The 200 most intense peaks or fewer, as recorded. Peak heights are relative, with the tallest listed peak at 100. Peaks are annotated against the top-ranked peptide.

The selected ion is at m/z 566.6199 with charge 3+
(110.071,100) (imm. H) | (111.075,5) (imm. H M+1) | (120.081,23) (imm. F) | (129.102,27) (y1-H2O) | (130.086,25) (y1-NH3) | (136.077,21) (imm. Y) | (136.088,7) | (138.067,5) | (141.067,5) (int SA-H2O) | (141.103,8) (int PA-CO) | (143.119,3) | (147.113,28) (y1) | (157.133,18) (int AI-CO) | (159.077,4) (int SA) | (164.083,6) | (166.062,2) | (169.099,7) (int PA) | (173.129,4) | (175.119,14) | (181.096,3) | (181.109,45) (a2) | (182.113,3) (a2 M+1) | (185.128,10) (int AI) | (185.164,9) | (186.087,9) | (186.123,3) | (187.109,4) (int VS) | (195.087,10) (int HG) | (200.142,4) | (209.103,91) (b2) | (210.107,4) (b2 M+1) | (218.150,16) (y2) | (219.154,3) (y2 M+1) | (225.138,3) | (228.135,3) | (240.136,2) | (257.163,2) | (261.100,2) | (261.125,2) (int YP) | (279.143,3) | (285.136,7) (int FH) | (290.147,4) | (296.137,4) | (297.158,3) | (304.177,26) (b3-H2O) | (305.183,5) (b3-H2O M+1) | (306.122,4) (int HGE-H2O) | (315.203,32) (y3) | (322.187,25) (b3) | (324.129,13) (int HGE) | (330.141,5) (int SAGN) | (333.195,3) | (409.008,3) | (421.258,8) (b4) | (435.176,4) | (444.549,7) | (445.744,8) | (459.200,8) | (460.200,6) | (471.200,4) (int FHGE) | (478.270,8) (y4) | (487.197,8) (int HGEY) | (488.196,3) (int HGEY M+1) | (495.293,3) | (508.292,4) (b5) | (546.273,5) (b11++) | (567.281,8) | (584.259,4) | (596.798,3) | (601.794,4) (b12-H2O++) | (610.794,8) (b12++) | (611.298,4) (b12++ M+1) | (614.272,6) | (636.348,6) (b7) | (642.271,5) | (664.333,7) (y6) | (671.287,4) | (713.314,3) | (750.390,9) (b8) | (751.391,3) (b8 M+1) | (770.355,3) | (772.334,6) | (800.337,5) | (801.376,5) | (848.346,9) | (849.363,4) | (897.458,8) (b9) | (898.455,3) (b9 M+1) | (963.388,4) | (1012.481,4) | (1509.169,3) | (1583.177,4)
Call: HAIVSAGNFHGEYPAK
Match probability: 0.99
Modifications: none
Molecular formula: C77H112N22O22
Calculated monoisotopic mass: 1696.8322 Da
Precursor error: +3.4 ppm
Share of listed intensity explained: 76%
Cleavages seen: 13 of 15
Neutral mass: 1696.838 Da
Residues the ladder does not order: H1-A2, A6-G7

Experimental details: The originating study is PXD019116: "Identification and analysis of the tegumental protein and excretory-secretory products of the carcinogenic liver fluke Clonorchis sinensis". The study covers Rattus norvegicus and Clonorchis sinensis. Sample details: time: adult stage. The peptides result from digestion with trypsin. Tandem mass spectra were obtained on LTQ Orbitrap Elite.